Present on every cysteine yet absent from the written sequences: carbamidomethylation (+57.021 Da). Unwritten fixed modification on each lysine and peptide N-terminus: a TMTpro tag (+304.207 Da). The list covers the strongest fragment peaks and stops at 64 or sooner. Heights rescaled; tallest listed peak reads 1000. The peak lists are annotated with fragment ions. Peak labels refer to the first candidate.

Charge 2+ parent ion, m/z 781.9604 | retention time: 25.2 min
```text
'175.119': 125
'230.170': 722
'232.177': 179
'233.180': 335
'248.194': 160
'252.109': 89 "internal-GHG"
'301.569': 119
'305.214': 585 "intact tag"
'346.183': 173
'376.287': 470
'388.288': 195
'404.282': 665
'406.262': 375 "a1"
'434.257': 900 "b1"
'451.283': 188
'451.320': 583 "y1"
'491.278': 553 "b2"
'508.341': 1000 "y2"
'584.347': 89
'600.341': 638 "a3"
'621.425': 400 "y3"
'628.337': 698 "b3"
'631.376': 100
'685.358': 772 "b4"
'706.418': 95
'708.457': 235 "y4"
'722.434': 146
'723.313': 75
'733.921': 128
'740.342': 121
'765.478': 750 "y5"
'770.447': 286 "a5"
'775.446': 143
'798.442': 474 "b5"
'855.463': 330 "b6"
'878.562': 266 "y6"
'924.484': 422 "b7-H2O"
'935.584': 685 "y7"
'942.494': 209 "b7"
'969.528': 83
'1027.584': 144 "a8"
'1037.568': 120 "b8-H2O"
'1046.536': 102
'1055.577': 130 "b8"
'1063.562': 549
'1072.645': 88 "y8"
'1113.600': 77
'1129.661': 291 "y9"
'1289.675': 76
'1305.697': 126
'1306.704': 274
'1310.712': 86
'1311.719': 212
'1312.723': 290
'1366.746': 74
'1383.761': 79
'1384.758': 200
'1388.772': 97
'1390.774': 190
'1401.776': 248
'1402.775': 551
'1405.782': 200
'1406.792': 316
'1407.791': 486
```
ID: EGHGLGSLGK (confidence 0.99)
Formula: C56[13C]14H117N15[15N]4O20
Calculated mass: 1561.9073 Da
Error: -0.7 ppm
Matched intensity: 56%
Bond coverage: 9 of 9
From protein: Splicing factor, arginine/serine-rich 14 (Predicted) (Sugp2, A6KA71)
Protein positions: 1012-1021
Protein's organism: Rattus norvegicus
Neutral mass: 1561.906 Da
Stretches of unproven order: none

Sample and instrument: The sample derives from Rattus norvegicus. Peptides were produced with trypsin as the protease. Peptides were fragmented with HCD and the spectra were recorded on Orbitrap Fusion.